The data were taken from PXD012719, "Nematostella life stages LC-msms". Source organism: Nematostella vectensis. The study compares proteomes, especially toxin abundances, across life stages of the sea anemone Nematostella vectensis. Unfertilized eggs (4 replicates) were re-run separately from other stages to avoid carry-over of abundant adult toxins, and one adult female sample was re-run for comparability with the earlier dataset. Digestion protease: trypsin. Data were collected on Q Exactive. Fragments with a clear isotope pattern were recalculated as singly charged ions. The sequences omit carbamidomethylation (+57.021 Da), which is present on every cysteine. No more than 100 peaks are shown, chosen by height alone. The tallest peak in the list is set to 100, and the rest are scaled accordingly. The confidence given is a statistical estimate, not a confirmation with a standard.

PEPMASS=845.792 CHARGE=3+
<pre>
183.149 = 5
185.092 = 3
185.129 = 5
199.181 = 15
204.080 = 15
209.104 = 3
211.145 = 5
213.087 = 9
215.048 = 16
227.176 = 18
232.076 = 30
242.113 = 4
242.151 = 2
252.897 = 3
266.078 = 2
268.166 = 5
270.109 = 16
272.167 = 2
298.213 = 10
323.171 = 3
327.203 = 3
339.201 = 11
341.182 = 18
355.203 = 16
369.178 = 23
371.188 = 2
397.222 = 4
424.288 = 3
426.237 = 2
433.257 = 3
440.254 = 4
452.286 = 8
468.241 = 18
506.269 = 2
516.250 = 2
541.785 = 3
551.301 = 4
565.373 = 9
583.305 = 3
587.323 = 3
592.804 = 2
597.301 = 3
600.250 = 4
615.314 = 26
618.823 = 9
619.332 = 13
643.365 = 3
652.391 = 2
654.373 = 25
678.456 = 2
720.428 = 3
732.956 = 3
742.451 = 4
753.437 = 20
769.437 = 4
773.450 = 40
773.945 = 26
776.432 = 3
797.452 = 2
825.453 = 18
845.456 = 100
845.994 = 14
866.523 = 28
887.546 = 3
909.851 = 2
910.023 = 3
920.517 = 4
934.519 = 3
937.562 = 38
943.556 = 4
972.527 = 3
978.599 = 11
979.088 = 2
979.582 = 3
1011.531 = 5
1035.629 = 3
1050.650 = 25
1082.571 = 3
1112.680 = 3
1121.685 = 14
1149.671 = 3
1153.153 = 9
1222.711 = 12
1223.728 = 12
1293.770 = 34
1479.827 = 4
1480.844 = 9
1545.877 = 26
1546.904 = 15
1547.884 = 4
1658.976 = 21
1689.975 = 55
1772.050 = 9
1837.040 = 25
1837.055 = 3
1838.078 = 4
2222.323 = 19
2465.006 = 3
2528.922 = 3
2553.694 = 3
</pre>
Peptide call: ACPDGVVFPLWATALALVWLHAK (prob. 0.99)
Modifications: only the fixed ones | Calculated monoisotopic mass: 2534.3508 Da | Backbone bonds with an ion: 13 of 22 | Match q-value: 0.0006 | Source protein: von Willebrand factor A domain-containing protein 5A (NEMVEDRAFT_v1g92763, A7RTF3) | Species: Nematostella vectensis | Measured neutral mass: 2534.354 Da | Order not fixed by the main ion series: A1-C2, P3-V6, P9-L10, A12-T13, W19-L20, H21-K23
Explained peaks:
355.203	y3
654.373	y5
753.437	y6
866.523	y7
937.562	y8
1050.650	y9
1121.685	y10
1293.770	y12
1479.827	y13
1689.975	y15
1837.055	y16
232.076	b2
600.250	b6
910.023	y16-H2O^2+
204.080	a2
270.109	PDG internal
298.213	LAL internal
369.178	PDGV internal
397.222	PLW internal
615.314	PDGVVF internal